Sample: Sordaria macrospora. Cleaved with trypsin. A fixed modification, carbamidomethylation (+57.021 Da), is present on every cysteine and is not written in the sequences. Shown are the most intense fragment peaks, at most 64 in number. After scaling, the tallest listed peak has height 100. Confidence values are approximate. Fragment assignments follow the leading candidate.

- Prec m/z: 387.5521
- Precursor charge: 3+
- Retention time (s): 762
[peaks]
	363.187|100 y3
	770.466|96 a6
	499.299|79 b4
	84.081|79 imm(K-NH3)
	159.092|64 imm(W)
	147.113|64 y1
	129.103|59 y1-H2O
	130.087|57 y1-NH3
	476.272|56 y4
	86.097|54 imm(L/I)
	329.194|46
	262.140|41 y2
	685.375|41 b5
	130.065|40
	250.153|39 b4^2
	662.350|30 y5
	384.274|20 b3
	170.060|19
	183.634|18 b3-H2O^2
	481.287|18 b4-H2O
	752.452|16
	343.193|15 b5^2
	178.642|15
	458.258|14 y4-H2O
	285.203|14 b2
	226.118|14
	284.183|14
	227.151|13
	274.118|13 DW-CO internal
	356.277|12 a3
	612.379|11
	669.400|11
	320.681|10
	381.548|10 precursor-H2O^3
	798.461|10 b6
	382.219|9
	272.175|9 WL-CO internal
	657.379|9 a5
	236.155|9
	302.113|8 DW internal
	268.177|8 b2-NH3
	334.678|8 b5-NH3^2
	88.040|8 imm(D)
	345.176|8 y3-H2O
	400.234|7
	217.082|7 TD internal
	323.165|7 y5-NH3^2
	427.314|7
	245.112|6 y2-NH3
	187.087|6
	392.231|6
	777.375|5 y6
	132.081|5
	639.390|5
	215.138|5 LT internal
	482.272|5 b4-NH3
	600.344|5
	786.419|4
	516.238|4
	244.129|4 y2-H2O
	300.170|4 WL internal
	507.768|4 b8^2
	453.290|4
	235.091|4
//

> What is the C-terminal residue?
K (lysine).

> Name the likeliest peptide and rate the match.
RKVDWLTDK
Chance of being right: 99%
Other contenders: none found

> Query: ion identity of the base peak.
The ion y3 gives the peak at m/z 363.187; it corresponds to the last 3 residues (TDK), charge 1+.

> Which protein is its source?
RNA helicase (SMACR_03934, A0A8S9A2D7), residues 276 to 284; number of other genes with the same peptide: 1.

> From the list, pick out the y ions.
y1, y2, y3, y4, y5 and y6.

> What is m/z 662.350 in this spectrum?
Peak at m/z 662.350, assigned y5: the last 5 residues (WLTDK), charge 1+.